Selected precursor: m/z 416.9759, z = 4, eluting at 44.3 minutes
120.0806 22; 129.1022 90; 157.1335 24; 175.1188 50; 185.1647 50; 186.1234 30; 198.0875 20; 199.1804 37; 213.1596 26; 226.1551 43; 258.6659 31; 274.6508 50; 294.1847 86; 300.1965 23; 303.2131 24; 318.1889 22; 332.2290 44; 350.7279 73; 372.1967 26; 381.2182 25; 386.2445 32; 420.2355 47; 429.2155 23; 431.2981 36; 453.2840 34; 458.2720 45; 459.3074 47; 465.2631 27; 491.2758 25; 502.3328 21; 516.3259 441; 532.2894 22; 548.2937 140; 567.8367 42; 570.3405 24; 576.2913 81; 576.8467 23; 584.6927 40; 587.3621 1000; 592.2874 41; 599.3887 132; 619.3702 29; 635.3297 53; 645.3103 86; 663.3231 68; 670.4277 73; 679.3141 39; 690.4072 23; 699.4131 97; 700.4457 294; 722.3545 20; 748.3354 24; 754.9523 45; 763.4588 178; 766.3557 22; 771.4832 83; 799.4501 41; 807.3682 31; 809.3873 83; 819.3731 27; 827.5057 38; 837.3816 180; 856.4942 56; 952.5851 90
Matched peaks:
m/z 175.1188: y1 +R
m/z 303.2131: y2 +K
m/z 459.3074: y4 +GV
m/z 516.3259: y5 +G
m/z 258.6659: y5²⁺
m/z 587.3621: y6 +A
m/z 294.1847: y6²⁺
m/z 700.4457: y7 +I
m/z 350.7279: y7²⁺
m/z 771.4832: y8 +A
m/z 386.2445: y8²⁺
m/z 458.2720: y10²⁺ +GS
m/z 372.1967: b4
m/z 429.2155: b5 +G
m/z 576.2913: b6 +F
m/z 663.3231: b7 +S
m/z 807.3682: b9 +SG
m/z 570.3405: y6-NH3
m/z 198.0875: b3-H2O
m/z 645.3103: b7-H2O
m/z 548.2937: a6
m/z 635.3297: a7
m/z 120.0806: immonium F
Top candidate: GASRGFSSGSAIAGGVKR, 0.99
Modified residues: none; Calculated monoisotopic mass: 1663.8754 Da; Precursor mass error: -0.6 ppm; Matched intensity: 58%; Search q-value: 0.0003; Protein match: Keratin, type II cytoskeletal 4 (Krt4, P07744); Species: Mus musculus; Observed mass: 1663.874 Da; Order taken from the database: G1-R4, G15-V16

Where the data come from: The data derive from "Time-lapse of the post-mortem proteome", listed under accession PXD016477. The specimen is from Mus musculus. Peptides were produced with trypsin as the protease. Tandem mass spectra were obtained on Q Exactive.